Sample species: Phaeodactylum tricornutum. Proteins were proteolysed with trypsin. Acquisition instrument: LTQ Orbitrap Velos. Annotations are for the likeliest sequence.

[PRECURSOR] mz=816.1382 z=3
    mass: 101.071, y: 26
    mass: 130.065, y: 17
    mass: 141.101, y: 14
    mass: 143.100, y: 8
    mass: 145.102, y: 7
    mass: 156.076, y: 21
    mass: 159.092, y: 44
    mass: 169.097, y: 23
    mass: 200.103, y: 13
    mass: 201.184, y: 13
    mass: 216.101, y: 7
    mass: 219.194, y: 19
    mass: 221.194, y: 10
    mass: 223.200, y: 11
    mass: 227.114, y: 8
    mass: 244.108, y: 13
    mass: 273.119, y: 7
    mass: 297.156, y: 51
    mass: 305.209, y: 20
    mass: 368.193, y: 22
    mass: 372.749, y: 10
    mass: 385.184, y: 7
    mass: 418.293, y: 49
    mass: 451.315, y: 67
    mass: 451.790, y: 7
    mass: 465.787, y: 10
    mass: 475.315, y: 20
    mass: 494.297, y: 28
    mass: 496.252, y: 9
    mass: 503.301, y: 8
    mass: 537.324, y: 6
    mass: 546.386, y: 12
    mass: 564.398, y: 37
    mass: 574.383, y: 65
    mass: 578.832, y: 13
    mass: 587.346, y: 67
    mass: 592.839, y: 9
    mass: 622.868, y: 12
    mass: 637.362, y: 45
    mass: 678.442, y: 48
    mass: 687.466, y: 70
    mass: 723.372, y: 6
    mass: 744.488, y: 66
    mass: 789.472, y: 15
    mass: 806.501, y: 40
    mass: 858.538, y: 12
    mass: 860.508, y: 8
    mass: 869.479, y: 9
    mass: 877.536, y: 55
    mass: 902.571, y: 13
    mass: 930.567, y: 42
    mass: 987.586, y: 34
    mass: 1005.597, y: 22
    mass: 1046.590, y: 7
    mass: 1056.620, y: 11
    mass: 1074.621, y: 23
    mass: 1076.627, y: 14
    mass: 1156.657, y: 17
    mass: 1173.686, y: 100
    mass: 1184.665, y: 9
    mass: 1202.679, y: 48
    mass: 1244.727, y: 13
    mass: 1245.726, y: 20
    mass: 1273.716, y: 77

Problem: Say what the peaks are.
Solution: {"451.315": "y1 +K(+304.21)", "564.398": "y2 +L", "678.442": "y3 +N", "806.501": "y4 +Q", "877.536": "y5 +A", "1005.597": "y6 +Q", "503.301": "y6^2", "1076.627": "y7 +A", "1173.686": "y8 +P", "587.346": "y8^2", "1244.727": "y9 +A", "622.868": "y9^2", "418.293": "b1 +(+304.21)-I", "475.315": "b2 +G", "574.383": "b3 +V", "687.466": "b4 +I", "744.488": "b5 +G", "930.567": "b6 +W", "987.586": "b7 +G", "1074.621": "b8 +S", "1202.679": "b9 +Q", "1273.716": "b10 +A", "789.472": "y4-NH3", "860.508": "y5-NH3", "1156.657": "y8-NH3", "578.832": "y8-NH3^2", "1056.620": "b8-H2O", "1184.665": "b9-H2O", "546.386": "a3", "902.571": "a6", "1245.726": "a10", "141.101": "internal AP-CO", "169.097": "internal AP", "200.103": "internal QA", "244.108": "internal GW", "273.119": "internal GSQ", "297.156": "internal QAP", "368.193": "internal QAPA", "496.252": "internal PAQAQ", "101.071": "immonium Q", "159.092": "immonium W", "305.209": "intact tag"}

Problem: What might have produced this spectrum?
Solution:
- (+304.21)-IGVIGWGSQAPAQAQNLK(+304.21) [0.99]